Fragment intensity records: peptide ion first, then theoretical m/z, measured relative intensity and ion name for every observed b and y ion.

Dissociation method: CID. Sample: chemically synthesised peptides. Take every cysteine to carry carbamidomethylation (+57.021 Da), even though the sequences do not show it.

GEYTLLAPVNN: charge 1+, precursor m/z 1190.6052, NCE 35
(346.172 1) = y3
(350.135 1) = b3
(443.225 100) = y4
(451.182 1) = b4
(514.262 48) = y5
(564.266 2) = b5
(627.346 26) = y6
(677.350 7) = b6
(740.430 6) = y7
(748.388 79) = b7
(841.478 5) = y8
(845.440 8) = b8
(944.509 27) = b9
(1004.541 4) = y9
(1058.552 55) = b10

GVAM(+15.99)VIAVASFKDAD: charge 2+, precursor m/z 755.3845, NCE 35
(228.134 1) = b3
(320.109 5) = y3
(375.170 5) = b4
(377.174 1) = y7^2+
(448.204 24) = y4
(462.227 2) = y9^2+
(474.238 16) = b5
(568.303 1) = y11^2+
(587.322 34) = b6
(595.272 40) = y5
(641.821 6) = y12^2+
(653.347 93) = b13^2+
(658.359 42) = b7
(677.340 8) = y13^2+
(682.304 77) = y6
(688.866 100) = b14^2+
(726.874 28) = y14^2+
(757.428 1) = b8
(828.465 59) = b9
(852.410 43) = y8
(915.497 23) = b10
(923.447 58) = y9
(1036.531 33) = y10
(1062.565 13) = b11
(1135.599 8) = y11
(1190.660 17) = b12
(1282.635 3) = y12
(1305.687 16) = b13
(1353.672 2) = y13
(1376.724 1) = b14

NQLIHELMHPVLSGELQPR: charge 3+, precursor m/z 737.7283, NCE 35
(243.109 18) = b2
(257.161 1) = y4^2+
(272.172 9) = y2
(303.672 1) = b5^2+
(350.193 1) = y6^2+
(356.193 37) = b3
(368.193 1) = b6^2+
(393.709 1) = y7^2+
(400.230 7) = y3
(450.251 3) = y8^2+
(469.277 10) = b4
(490.255 1) = b8^2+
(513.314 22) = y4
(548.311 47) = y10^2+
(558.785 36) = b9^2+
(606.336 13) = b5
(616.841 20) = y11^2+
(656.845 89) = b11^2+
(699.378 51) = y6
(756.903 11) = b13^2+
(785.414 3) = b14^2+
(786.410 84) = y7
(803.424 32) = y14^2+
(848.462 16) = b7
(849.935 18) = b15^2+
(899.495 100) = y8
(906.477 10) = b16^2+
(979.503 43) = b8
(998.563 18) = y9
(1019.033 3) = b18^2+
(1049.067 2) = y18^2+
(1095.616 98) = y10
(1116.562 60) = b9
(1213.615 1) = b10
(1232.675 9) = y11
(1312.683 1) = b11
(1363.715 3) = y12
(1425.767 1) = b12
(1476.799 2) = y13
(1569.821 1) = b14
(1605.842 1) = y14
(1811.947 1) = b16

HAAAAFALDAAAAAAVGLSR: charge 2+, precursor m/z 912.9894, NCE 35
(262.151 7) = y2
(280.140 4) = b3
(351.178 11) = b4
(375.235 4) = y3
(422.215 30) = b5
(432.257 35) = y4
(470.238 5) = b10^2+
(479.277 1) = y11^2+
(531.325 25) = y5
(541.275 10) = b12^2+
(569.283 44) = b6
(576.793 1) = b13^2+
(593.333 1) = y13^2+
(602.362 42) = y6
(612.312 7) = b14^2+
(628.852 2) = y14^2+
(640.320 46) = b7
(673.399 47) = y7
(697.365 2) = b16^2+
(702.386 4) = y15^2+
(744.436 67) = y8
(753.404 60) = b8
(773.423 1) = y17^2+
(782.418 5) = b18^2+
(815.473 72) = y9
(844.460 3) = y19^2+
(868.431 62) = b9
(886.510 63) = y10
(939.468 47) = b10
(957.548 72) = y11
(1010.505 65) = b11
(1072.575 100) = y12
(1081.542 58) = b12
(1152.580 44) = b13
(1185.659 77) = y13
(1223.617 39) = b14
(1256.696 83) = y14
(1294.654 27) = b15
(1393.722 41) = b16
(1403.764 71) = y15
(1450.744 7) = b17
(1474.801 27) = y16
(1545.838 24) = y17
(1563.828 8) = b18
(1616.875 44) = y18
(1650.860 6) = b19
(1687.913 3) = y19

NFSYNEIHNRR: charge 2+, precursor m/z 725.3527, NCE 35
(262.119 18) = b2
(331.220 25) = y2
(348.207 7) = y5^2+
(349.151 8) = b3
(412.728 7) = y6^2+
(445.263 6) = y3
(469.749 7) = y7^2+
(503.225 3) = b8^2+
(512.214 3) = b4
(551.281 15) = y8^2+
(582.322 14) = y4
(594.797 29) = y9^2+
(626.257 6) = b5
(638.297 19) = b10^2+
(668.331 19) = y10^2+
(695.406 100) = y5
(755.299 20) = b6
(824.449 4) = y6
(868.384 7) = b7
(938.492 4) = y7
(1005.442 14) = b8
(1101.555 3) = y8
(1119.485 6) = b9
(1188.587 3) = y9
(1275.587 43) = b10

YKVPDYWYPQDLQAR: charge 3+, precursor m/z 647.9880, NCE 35
(196.121 1) = b3^2+
(244.153 1) = y4^2+
(246.156 2) = y2
(292.166 6) = b2
(301.666 1) = y5^2+
(302.160 1) = b5^2+
(365.696 1) = y6^2+
(374.215 5) = y3
(383.692 1) = b6^2+
(391.234 9) = b3
(414.222 93) = y7^2+
(476.732 9) = b7^2+
(487.299 6) = y4
(488.287 3) = b4
(495.754 40) = y8^2+
(558.263 72) = b8^2+
(588.793 8) = y9^2+
(602.326 15) = y5
(603.314 6) = b5
(606.790 5) = b9^2+
(670.819 8) = b10^2+
(728.333 4) = b11^2+
(730.384 9) = y6
(766.377 7) = b6
(776.365 38) = y12^2+
(784.875 4) = b12^2+
(825.899 16) = y13^2+
(827.437 100) = y7
(848.904 4) = b13^2+
(884.422 3) = b14^2+
(889.947 1) = y14^2+
(952.456 23) = b7
(990.500 8) = y8
(1115.520 42) = b8
(1176.580 1) = y9
(1212.572 1) = b9
(1340.631 1) = b10
(1455.658 1) = b11
(1568.742 1) = b12